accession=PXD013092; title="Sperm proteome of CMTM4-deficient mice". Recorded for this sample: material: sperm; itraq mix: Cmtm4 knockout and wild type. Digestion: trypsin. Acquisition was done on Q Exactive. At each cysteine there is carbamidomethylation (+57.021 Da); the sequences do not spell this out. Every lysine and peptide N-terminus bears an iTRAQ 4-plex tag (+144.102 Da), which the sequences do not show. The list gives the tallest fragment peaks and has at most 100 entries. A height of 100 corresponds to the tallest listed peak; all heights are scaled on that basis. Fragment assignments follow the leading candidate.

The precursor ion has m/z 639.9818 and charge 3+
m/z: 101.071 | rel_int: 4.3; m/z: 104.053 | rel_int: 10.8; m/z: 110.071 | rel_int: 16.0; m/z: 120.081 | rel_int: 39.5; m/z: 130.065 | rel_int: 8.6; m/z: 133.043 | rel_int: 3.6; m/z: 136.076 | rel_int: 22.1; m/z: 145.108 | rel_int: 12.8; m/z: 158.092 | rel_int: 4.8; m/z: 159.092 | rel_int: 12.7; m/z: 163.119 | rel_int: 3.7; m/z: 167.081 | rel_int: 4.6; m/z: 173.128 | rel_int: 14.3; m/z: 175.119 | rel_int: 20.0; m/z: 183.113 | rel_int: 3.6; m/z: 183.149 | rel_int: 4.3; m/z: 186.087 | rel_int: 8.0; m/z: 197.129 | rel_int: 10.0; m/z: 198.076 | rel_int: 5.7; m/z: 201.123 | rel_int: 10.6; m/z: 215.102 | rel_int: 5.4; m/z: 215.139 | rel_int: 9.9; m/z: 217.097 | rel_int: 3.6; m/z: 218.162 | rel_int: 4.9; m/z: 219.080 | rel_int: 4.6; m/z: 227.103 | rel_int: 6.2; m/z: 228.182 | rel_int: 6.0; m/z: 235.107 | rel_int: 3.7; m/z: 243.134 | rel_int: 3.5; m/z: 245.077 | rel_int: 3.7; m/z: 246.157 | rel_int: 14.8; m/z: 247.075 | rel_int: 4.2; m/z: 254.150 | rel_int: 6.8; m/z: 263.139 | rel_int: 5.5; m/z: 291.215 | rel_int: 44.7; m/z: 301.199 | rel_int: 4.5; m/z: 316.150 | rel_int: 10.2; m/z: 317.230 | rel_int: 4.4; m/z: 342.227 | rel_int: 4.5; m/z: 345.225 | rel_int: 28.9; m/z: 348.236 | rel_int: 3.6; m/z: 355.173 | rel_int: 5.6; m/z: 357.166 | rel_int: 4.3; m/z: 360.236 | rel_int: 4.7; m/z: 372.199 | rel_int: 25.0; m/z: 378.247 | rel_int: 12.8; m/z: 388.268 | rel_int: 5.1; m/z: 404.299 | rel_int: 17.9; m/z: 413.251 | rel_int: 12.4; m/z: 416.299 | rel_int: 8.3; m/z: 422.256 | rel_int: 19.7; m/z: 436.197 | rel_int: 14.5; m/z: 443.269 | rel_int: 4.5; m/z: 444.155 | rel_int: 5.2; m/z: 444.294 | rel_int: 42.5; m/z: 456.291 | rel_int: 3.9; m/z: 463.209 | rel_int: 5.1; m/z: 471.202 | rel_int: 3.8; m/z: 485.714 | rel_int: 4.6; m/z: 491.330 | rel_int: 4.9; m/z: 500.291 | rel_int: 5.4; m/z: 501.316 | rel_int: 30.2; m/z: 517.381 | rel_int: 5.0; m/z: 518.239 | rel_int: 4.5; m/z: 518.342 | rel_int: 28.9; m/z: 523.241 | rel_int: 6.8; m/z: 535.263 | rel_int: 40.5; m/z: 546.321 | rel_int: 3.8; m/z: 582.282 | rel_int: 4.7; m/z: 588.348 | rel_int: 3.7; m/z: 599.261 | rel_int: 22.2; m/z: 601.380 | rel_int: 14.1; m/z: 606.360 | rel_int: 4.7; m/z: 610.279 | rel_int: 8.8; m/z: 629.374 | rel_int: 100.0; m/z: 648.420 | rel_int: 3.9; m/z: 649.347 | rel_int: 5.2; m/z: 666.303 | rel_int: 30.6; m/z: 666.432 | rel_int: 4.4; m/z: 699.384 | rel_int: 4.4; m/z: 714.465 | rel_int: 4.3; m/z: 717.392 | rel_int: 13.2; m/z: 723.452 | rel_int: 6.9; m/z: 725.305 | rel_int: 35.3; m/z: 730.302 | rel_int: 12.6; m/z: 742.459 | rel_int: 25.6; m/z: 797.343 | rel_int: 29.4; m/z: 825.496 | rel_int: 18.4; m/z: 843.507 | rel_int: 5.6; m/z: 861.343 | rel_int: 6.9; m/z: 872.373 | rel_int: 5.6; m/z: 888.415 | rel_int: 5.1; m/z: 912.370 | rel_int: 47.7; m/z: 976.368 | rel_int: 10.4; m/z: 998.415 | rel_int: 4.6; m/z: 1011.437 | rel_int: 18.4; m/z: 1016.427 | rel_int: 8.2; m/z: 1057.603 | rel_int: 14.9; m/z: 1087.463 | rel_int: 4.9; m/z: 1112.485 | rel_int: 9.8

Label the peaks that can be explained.
175.119 -> y1 +R, 436.197 -> y4 +GGM(ox), 599.261 -> y5 +Y, 730.302 -> y6 +M, 861.343 -> y7 +M, 976.368 -> y8 +D, 246.157 -> b1 +T, 345.225 -> b2 +V, 444.294 -> b3 +V, 501.316 -> b4 +G, 629.374 -> b5 +Q, 742.459 -> b6 +I, 843.507 -> b7 +T, 1057.603 -> b9 +VD, 158.092 -> y1-NH3, 372.199 -> y4-CH4SO, 535.263 -> y5-CH4SO, 666.303 -> y6-CH4SO, 797.343 -> y7-CH4SO, 912.370 -> y8-CH4SO, 1011.437 -> y9-CH4SO, 1112.485 -> y10-CH4SO, 825.496 -> b7-H2O, 218.162 -> a1, 317.230 -> a2, 416.299 -> a3, 601.380 -> a5, 714.465 -> a6, 316.150 -> internal-TVD, 101.071 -> imm(Q), 104.053 -> imm(M), 136.076 -> imm(Y), 145.108 -> whole tag

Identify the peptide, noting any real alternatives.
TVVGQITVDMMYGGM(ox)R, 99%

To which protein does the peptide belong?
Citrate synthase, mitochondrial (Cs, Q9CZU6), residues 58 to 73 (other genes whose proteins hold it: 1).

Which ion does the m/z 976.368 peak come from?
At m/z 976.368: y8, corresponding to the last 8 residues (DMMYGGMR), charge 1+.

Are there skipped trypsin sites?
No site was missed.